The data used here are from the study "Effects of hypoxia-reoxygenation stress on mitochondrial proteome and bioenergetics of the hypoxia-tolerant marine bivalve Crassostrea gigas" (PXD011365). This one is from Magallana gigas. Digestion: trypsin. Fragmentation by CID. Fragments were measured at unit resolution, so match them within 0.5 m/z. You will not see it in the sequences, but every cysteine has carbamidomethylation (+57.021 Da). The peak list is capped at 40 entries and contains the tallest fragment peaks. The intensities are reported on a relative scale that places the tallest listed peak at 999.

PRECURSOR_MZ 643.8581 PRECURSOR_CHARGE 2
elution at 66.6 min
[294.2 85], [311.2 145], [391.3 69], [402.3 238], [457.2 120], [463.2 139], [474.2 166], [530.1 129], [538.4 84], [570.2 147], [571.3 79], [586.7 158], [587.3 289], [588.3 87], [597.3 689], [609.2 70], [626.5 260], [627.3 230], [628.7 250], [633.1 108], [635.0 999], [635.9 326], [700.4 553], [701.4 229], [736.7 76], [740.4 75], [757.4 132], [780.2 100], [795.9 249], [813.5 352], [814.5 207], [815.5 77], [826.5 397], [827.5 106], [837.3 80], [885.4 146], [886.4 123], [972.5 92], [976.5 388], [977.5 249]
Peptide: NPVYIGLQSPAK (99%)
PTMs: none
Elemental formula: C59H95N15O17
Monoisotopic mass: 1285.7030 Da
Precursor error: -1.1 ppm
Backbone bonds with an ion: 7 of 11
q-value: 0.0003
Neutral mass: 1285.702 Da
Fragment ions:
| m/z | ion |
|---|---|
| 294.2 | b3-NH3 |
| 311.2 | b3 |
| 402.3 | y4 |
| 457.2 | b4-NH3 |
| 474.2 | b4 |
| 530.1 | y5 |
| 538.4 | y10 2+ |
| 570.2 | b5-NH3 |
| 587.3 | b5 |
| 588.3 | b5 M+1 |
| 635.0 | parent-H2O 2+ |
| 700.4 | y7 |
| 701.4 | y7 M+1 |
| 740.4 | b7-NH3 |
| 757.4 | b7 |
| 813.5 | y8 |
| 814.5 | y8 M+1 |
| 885.4 | b8 |
| 972.5 | b9 |
| 976.5 | y9 |
| 977.5 | y9 M+1 |